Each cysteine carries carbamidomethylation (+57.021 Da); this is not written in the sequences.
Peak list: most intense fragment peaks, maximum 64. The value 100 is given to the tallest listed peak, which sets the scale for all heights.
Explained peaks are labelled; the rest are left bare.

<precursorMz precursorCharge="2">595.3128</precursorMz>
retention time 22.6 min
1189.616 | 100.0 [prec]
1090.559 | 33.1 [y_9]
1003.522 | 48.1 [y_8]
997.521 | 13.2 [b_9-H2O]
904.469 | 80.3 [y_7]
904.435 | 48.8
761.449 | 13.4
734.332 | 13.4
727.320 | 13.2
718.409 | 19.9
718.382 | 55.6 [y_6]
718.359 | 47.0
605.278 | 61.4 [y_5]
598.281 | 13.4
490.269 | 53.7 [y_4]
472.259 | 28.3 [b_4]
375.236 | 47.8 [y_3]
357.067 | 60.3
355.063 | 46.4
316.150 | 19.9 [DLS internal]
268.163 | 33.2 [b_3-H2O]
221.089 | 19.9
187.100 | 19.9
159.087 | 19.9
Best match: VSVWLDDLSR
Conf.: confident, 99%
PTMs: none
Matched intensity: 63%
Bonds covered: 7 of 9
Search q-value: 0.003
Measured neutral mass: 1188.611 Da

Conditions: Experimental condition: organism: Mycobacterium bovis BCG; medium: Sauton medium; extract: SDS-PAGE gel band, in-gel trypsin digest. Proteolysis: trypsin. Instrument | TripleTOF 5600.